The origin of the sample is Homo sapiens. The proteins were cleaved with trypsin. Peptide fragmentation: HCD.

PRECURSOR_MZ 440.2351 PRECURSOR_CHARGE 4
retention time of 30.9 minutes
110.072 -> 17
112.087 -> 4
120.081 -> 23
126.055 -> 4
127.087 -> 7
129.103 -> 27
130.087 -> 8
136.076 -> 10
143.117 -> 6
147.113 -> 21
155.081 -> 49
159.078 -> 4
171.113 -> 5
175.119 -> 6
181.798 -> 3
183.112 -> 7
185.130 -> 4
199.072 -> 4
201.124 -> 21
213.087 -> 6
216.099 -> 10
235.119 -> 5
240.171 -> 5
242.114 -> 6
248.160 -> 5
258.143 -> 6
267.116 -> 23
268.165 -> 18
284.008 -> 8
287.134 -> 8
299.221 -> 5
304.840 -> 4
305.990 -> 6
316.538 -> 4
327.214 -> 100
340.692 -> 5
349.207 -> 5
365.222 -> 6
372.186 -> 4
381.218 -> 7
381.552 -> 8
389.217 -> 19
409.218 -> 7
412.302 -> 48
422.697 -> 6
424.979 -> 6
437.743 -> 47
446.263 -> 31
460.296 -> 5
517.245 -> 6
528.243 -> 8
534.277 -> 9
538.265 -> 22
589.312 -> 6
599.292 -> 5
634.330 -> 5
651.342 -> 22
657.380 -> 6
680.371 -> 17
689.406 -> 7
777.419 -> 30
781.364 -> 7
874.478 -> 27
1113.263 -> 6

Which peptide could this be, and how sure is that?
SQASATAPGLPPPHPTTK
ID confidence: 99%

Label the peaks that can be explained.
Imm-H 110.072
y1-H2O 129.103
y1-NH3 130.087
y1 147.113
b2-NH3 199.072
b2 216.099
y2 248.160
PGL internal 268.165
b3 287.134
y6²⁺ 340.692
y3 349.207
y11³⁺ 381.218
y11³⁺ 13C 381.552
y7²⁺ 389.217
y8²⁺ 437.743
y4 446.263
b6-H2O 528.243
y6 680.371
y7 777.419
y8 874.478

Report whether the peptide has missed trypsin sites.
Missed cleavages: none.